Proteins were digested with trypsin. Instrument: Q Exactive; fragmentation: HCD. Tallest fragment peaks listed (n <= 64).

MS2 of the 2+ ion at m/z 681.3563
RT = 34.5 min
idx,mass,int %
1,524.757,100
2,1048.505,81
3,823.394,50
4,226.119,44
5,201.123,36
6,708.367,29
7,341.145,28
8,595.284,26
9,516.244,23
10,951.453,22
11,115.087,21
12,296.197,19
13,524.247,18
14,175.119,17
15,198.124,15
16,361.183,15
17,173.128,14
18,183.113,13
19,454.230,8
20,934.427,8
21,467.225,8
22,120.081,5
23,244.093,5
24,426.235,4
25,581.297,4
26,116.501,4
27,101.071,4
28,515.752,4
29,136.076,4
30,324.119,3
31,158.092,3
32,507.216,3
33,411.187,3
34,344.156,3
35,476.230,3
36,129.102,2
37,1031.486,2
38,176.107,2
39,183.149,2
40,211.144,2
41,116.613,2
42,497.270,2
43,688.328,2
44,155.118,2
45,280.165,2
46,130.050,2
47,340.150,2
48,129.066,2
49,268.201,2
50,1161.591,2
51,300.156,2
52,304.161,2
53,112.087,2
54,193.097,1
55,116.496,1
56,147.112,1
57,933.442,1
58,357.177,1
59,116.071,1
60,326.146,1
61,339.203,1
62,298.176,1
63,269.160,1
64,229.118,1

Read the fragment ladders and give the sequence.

The precursor is at m/z 681.3563, its charge is 2+, and its neutral mass is 1360.698 Da.

For the y series, read from the C-terminus and start from water plus a proton (19.018):
y1 175.119: +156.101 = R
y2 304.161: +129.042 = E
y3 361.183: +57.022 = G
y4 524.247: +163.064 = Y
y5 595.284: +71.037 = A
y6 708.367: +113.083 = L/I
y7 823.394: +115.027 = D
y8 951.453: +128.059 = Q
y9 1048.505: +97.052 = P
y10 1161.591: +113.086 = L/I
Beyond the last y ion, up to the whole peptide (MH+): 200.11 = a gap (could be L/I + S, or T + V, in either order)

Reading, N- to C-terminus: [gap 200.11]LPQDLAYGER (unresolved stretches are given as masses). L = Leu or Ile.

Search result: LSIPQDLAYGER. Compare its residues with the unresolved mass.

- LS: calculated 200.116, observed 200.11
Whole peptide: calculated 1360.699 Da, measured 1360.698.

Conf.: 99%
Interpreted peaks: 175.12 (y(1) +R), 304.16 (y(2) +E), 361.18 (y(3) +G), 524.25 (y(4) +Y), 595.28 (y(5) +A), 708.37 (y(6) +L), 823.39 (y(7) +D), 951.45 (y(8) +Q), 476.23 (y(8)++), 1048.51 (y(9) +P), 524.76 (y(9)++), 1161.59 (y(10) +I), 581.30 (y(10)++), 201.12 (b(2) +LS), 158.09 (y(1)-NH3), 344.16 (y(3)-NH3), 507.22 (y(4)-NH3), 933.44 (y(8)-H2O), 934.43 (y(8)-NH3), 467.23 (y(8)-H2O++), 1031.49 (y(9)-NH3), 515.75 (y(9)-H2O++), 516.24 (y(9)-NH3++), 183.11 (b(2)-H2O), 296.20 (b(3)-H2O), 173.13 (a(2)), 183.15 (internal IP-CO), 198.12 (internal PQ-CO), 211.14 (internal IP), 226.12 (internal PQ), 229.12 (internal DL), 244.09 (internal QD), 280.17 (internal SIP-H2O), 298.18 (internal SIP), 300.16 (internal DLA), 339.20 (internal IPQ), 341.15 (internal PQD), 357.18 (internal QDL), 426.24 (internal SIPQ), 454.23 (internal IPQD), 688.33 (internal PQDLAY), 101.07 (imm. Q), 112.09 (imm. R-NH3), 136.08 (imm. Y)